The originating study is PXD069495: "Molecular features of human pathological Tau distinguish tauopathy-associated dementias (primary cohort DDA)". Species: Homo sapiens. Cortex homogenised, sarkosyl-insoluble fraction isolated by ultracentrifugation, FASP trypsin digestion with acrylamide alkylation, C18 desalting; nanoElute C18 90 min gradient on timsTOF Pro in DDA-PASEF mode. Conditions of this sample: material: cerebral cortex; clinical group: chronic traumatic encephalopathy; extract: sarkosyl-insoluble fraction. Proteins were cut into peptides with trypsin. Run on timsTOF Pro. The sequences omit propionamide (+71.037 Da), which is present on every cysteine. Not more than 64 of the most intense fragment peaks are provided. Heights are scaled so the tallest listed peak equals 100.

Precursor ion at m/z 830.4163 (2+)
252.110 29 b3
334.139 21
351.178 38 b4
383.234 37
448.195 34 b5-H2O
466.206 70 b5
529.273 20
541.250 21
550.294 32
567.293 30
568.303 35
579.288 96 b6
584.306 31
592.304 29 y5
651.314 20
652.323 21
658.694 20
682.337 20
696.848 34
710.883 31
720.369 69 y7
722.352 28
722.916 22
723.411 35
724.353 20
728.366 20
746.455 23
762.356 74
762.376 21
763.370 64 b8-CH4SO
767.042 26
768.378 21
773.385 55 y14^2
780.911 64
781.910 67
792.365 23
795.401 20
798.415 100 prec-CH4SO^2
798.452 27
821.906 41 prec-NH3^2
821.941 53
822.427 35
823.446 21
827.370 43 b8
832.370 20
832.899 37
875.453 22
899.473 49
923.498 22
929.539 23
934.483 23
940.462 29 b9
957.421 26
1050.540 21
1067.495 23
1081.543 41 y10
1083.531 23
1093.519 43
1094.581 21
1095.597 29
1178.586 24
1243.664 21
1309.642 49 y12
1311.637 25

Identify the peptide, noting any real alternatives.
{"GGHVDLTM[+15.9949]LGAMQVSK": "99%"}

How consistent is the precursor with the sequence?
Since the calculated m/z is 830.4133, the error works out to +3.6 ppm.